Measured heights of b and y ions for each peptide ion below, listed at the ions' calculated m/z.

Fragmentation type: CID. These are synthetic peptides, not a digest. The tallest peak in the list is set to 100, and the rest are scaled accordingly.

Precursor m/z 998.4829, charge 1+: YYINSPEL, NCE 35
327.134 [10] [b2] | 358.197 [45] [y3] | 440.218 [7] [b3] | 445.229 [24] [y4] | 554.261 [7] [b4] |
559.272 [25] [y5] | 641.293 [100] [b5] | 672.356 [25] [y6] | 738.346 [5] [b6] | 835.420 [2] [y7] |
867.388 [32] [b7]

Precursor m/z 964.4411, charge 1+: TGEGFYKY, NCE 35
288.119 [4] [b3] | 310.176 [20] [y2] | 345.140 [11] [b4] | 473.239 [47] [y3] | 492.209 [28] [b5] |
620.308 [16] [y4] | 655.272 [86] [b6] | 677.329 [73] [y5] | 783.367 [100] [b7] | 806.372 [23] [y6] |
863.393 [8] [y7]

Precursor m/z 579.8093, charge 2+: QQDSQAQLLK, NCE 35
257.124 [6] [b2] | 260.197 [23] [y2] | 372.151 [4] [b3] | 373.281 [40] [y3] | 394.237 [1] [y7(2+)] |
459.183 [8] [b4] | 501.340 [54] [y4] | 572.377 [100] [y5] | 587.242 [2] [b5] | 658.279 [6] [b6] |
700.435 [24] [y6] | 786.338 [6] [b7] | 787.467 [29] [y7] | 899.422 [8] [b8] | 902.494 [31] [y8] |
1012.506 [18] [b9] | 1030.553 [6] [y9]

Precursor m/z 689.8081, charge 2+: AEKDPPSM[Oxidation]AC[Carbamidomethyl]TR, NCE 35
201.087 [2] [b2] | 329.182 [8] [b3] | 419.681 [5] [y7(2+)] | 436.197 [6] [y3] | 444.209 [65] [b4] |
468.207 [14] [y8(2+)] | 507.234 [2] [y4] | 525.721 [3] [y9(2+)] | 541.262 [4] [b5] | 589.768 [21] [y10(2+)] |
602.752 [2] [b11(2+)] | 654.270 [6] [y5] | 654.290 [6] [y11(2+)] | 725.346 [1] [b7] | 741.302 [2] [y6] |
838.355 [5] [y7] | 872.382 [2] [b8] | 935.407 [100] [y8] | 943.419 [6] [b9] | 1050.434 [10] [y9]